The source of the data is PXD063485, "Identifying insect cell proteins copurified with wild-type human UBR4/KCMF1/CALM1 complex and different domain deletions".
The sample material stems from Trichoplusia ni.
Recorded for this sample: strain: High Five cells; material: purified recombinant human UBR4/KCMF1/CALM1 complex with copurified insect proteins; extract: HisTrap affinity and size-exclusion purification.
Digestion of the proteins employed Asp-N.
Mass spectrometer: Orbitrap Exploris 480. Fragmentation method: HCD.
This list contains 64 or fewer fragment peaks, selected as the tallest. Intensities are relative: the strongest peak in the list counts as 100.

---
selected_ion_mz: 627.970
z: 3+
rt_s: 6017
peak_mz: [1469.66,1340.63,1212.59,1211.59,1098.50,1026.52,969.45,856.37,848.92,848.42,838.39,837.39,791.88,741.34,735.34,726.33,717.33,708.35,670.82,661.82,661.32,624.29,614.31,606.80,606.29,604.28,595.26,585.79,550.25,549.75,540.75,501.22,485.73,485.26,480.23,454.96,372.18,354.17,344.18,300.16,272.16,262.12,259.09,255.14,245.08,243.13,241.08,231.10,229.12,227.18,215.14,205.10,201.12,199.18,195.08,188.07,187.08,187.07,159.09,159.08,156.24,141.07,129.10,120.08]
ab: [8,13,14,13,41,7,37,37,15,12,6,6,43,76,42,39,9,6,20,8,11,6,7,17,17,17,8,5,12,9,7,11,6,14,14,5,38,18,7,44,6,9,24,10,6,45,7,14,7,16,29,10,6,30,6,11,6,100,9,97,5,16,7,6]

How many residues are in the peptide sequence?
16 amino acid residues.

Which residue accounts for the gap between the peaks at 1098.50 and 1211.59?
Subtraction gives 113.09, which matches the residue mass of leucine or isoleucine (L/I) (113.08).

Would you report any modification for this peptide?
Yes, this peptide has deamidation on N14.

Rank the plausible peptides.
DALLEELELDHRAN(deam)GW - 0.98

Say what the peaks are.
159.08 = a2, 159.09 = Imm-W, 187.07 = b2, 199.18 = internal-LL-CO, 201.12 = internal-LD-CO, 205.10 = y1, 215.14 = internal-LE-CO, 227.18 = internal-LL, 229.12 = internal-LD, 231.10 = internal-EE-CO, 241.08 = internal-EE-H2O, 243.13 = internal-LE, 259.09 = internal-EE, 262.12 = y2, 272.16 = a3, 300.16 = b3, 354.17 = internal-LEE-H2O, 372.18 = internal-LEE, 480.23 = internal-DHRA, 485.26 = internal-LLEE, 501.22 = internal-EELE, 549.75 = y9²⁺, 550.25 = y9²⁺ isotope, 604.28 = y5, 606.29 = y10²⁺, 606.80 = y10²⁺ isotope, 661.82 = y11-H2O²⁺, 670.82 = y11²⁺, 726.33 = y12-H2O²⁺, 735.34 = y12²⁺, 741.34 = y6, 791.88 = y13²⁺, 848.42 = y14²⁺, 848.92 = y14²⁺ isotope, 856.37 = y7, 969.45 = y8, 1098.50 = y9, 1211.59 = y10, 1212.59 = y10 isotope, 1340.63 = y11, 1469.66 = y12

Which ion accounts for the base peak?
m/z 187.07 is labelled b2, which refers to the first 2 residues (DA), charge 1+.